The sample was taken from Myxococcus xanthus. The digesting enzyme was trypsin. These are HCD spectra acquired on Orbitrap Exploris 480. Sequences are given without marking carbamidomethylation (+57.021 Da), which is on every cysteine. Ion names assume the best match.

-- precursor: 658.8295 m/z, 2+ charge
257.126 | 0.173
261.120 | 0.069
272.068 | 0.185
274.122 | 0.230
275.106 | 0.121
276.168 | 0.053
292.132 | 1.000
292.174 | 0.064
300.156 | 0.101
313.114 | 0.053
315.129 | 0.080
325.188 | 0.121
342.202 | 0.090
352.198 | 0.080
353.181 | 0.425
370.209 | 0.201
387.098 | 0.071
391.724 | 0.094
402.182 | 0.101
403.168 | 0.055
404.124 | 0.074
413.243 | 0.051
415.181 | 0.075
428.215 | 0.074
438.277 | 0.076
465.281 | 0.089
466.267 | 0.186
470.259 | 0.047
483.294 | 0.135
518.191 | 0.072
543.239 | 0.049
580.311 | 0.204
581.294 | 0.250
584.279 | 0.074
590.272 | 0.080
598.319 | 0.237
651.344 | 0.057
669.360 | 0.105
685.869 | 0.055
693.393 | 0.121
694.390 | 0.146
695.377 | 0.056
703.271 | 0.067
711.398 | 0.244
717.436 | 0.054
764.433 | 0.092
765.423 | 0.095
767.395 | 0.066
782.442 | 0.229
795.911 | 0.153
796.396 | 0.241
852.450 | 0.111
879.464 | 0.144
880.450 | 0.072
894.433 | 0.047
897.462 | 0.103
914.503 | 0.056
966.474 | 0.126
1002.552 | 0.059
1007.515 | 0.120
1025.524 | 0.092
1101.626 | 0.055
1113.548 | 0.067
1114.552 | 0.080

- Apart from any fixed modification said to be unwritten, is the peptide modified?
  No, none.

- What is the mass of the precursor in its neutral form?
  1315.644 Da, which is the difference m/z − 1.00728 multiplied by 2.

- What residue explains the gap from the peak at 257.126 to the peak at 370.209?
  Difference 113.083, in line with leucine or isoleucine (L/I) (residue mass 113.084).

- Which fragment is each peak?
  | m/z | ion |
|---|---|
| 257.126 | b2 |
| 274.122 | y2-H2O |
| 292.132 | y2 |
| 300.156 | internal DLA |
| 315.129 | internal ADQ |
| 342.202 | internal LID |
| 352.198 | b3-H2O |
| 353.181 | b3-NH3 |
| 370.209 | b3 |
| 402.182 | y3-H2O |
| 403.168 | y3-NH3 |
| 404.124 | internal DQC |
| 415.181 | internal DLAD |
| 428.215 | internal LADQ |
| 465.281 | b4-H2O |
| 466.267 | b4-NH3 |
| 470.259 | internal QLID |
| 483.294 | b4 |
| 518.191 | y4-NH3 |
| 580.311 | b5-H2O |
| 581.294 | b5-NH3 |
| 598.319 | b5 |
| 693.393 | b6-H2O |
| 711.398 | b6 |
| 764.433 | b7-H2O |
| 765.423 | b7-NH3 |
| 782.442 | b7 |
| 879.464 | b8-H2O |
| 880.450 | b8-NH3 |
| 897.462 | b8 |
| 1007.515 | b9-H2O |
| 1025.524 | b9 |

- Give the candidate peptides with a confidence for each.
  QQLIDLADQCL
Confidence in the match: 0.99
Could also be: none

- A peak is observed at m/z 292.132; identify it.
  The signal at m/z 292.132 is annotated y2: the last 2 residues (CL), charge 1+.

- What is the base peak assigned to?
  The peak at m/z 292.132 comes from y2, that is, the last 2 residues (CL), charge 1+.

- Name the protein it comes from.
  diguanylate cyclase (HNV28_36875, A0A7Y4IR32), residues 682 to 692 (shared; other genes: 1).

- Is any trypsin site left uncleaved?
  None were missed.